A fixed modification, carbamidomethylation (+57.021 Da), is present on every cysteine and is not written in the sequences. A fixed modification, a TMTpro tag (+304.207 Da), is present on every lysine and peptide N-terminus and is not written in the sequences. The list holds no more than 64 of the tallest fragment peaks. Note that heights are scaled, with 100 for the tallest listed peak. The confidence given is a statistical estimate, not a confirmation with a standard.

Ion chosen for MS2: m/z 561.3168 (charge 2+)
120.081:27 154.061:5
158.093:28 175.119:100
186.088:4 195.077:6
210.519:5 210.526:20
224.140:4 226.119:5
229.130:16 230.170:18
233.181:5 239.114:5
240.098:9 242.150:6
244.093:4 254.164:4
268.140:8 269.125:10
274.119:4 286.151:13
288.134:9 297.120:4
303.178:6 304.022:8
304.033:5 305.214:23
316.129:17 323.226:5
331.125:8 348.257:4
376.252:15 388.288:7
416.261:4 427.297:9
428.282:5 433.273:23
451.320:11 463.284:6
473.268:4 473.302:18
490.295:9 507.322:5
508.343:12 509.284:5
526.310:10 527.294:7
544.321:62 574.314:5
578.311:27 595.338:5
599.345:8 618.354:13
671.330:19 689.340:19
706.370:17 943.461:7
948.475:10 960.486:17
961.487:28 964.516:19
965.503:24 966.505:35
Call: ASDQLQR
Reliability: 0.99
Mods: only the fixed ones
Calculated mass: 1120.6161 Da
Matched intensity: 41%
Bonds covered: 6 of 6
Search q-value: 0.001
Protein: Syntaxin-12 (Stx12, G3V7P1)
Species: Rattus norvegicus
Neutral mass: 1120.619 Da
Residues the ladder does not order: none
Annotated peaks:
175.119,y1+
544.321,y4+
158.093,y1-NH3+
578.311,b3+
305.214,intact tag
689.340,b4-NH3+
706.370,b4+
376.252,b1+
286.151,y2-NH3+
526.310,y4-H2O+
331.125,int(SDQ)
527.294,y4-NH3+
303.178,y2+
463.284,b2+
348.257,a1+
416.261,y3+

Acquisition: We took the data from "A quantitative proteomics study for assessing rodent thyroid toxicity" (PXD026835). The sample material stems from Rattus norvegicus. Sample details: strain: Wistar (RjHan:WI), male; material: liver; fraction: 1. Digestion enzyme: trypsin. Precursors were fragmented using HCD; instrument: Q Exactive HF.